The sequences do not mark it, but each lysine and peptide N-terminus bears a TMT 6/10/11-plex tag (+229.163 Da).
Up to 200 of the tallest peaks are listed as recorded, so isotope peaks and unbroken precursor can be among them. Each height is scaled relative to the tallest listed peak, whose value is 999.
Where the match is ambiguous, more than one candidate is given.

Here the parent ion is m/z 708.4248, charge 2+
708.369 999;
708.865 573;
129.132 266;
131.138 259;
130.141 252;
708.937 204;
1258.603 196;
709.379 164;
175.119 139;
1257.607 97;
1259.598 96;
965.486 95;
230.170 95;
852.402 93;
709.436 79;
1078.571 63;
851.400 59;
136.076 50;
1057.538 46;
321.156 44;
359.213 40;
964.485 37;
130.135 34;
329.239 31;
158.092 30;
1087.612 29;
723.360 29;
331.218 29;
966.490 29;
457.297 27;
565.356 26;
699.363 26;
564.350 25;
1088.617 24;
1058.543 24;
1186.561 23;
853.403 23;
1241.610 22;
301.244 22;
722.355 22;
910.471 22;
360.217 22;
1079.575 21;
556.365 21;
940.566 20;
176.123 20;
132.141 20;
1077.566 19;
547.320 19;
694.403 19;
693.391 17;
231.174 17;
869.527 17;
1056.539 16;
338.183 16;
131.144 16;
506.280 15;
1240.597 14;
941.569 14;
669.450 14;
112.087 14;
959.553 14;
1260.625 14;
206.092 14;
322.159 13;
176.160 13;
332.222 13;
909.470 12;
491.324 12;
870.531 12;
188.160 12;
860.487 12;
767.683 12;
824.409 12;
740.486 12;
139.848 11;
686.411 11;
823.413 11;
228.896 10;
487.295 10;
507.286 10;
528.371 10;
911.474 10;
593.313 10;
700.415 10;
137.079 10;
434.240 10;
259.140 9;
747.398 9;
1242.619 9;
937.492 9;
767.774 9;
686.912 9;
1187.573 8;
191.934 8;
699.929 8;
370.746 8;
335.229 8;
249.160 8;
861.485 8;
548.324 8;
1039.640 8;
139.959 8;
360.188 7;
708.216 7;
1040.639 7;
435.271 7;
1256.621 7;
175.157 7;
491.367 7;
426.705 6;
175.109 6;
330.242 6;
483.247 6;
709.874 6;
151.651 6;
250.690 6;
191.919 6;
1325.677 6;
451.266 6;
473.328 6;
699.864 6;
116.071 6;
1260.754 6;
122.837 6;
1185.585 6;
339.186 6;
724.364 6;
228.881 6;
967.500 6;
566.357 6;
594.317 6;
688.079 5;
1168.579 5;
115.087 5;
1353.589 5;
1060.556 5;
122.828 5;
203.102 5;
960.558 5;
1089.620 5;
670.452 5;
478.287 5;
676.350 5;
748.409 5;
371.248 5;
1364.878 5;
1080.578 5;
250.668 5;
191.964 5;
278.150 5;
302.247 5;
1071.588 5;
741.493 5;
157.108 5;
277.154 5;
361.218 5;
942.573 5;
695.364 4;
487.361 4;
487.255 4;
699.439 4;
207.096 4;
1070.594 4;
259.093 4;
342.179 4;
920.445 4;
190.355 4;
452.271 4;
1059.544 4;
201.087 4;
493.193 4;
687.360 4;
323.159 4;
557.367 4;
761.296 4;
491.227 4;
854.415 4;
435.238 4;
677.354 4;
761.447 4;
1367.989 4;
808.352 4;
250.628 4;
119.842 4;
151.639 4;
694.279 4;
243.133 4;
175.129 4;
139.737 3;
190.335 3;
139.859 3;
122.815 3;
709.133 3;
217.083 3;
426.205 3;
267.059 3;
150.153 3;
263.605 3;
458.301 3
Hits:
1) VQVIAEAVTTR	very high
PTMs: only the fixed ones
Monoisotopic mass: 1414.8347 Da
Intensity explained: 28%
Cleavages seen: 9 of 10
Residues the ladder does not order: none
Peak annotations: imm R-NH3 112.087 | reporter 129.132 | reporter 130.135 | reporter 130.141 | reporter 131.138 | reporter 131.144 | reporter isotope 132.141 | y1-H2O 157.108 | y1-NH3 158.092 | y1 175.119 | y1 isotope 176.123 | intact tag 230.170 | intact tag isotope 231.174 | y2-NH3 259.140 | a1 301.244 | a1 isotope 302.247 | b1 329.239 | b1 isotope 330.242 | y3-NH3 360.188 | b2 457.297 | b2 isotope 458.301 | a3 528.371 | y5 547.320 | y5 isotope 548.324 | b3 556.365 | b3 isotope 557.367 | b4 669.450 | b4 isotope 670.452 | b5 740.486 | b5 isotope 741.493 | y7 747.398 | y7 isotope 748.409 | y8 860.487 | y8 isotope 861.485 | b6 869.527 | b6 isotope 870.531 | b7 940.566 | b7 isotope 941.569 | b7 2nd isotope 942.573 | y9 959.553 | y9 isotope 960.558 | b8 1039.640 | b8 isotope 1040.639 | y10-NH3 1070.594 | y10-NH3 isotope 1071.588 | y10 1087.612 | y10 isotope 1088.617 | y10 2nd isotope 1089.620
Further peaks fit a co-eluting peptide: EFSEELLYR/2 at m/z 707.88, with y2 338.183 | y3 451.266 | b2 506.280 | y4 564.350 | b3 593.313 | y5 693.391 | b4 722.355 | b5 851.400 | y7 909.470 | b6 964.485 | y8 1056.539 | b7 1077.566

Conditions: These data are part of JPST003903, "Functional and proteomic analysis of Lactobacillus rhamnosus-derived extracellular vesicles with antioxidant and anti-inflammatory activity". The origin of the sample is Lacticaseibacillus rhamnosus. Sample details: strain: BS-Pro-8 (KCTC 15876BP); material: bacterial vesicles (extracellular vesicles and cell-derived vesicles, pooled); method: TMT 6-plex, nano-LC C18, Orbitrap Exploris 480; tmt channels: extracellular vesicles and cell-derived vesicles. Digestion protease: trypsin. Fragmented by HCD.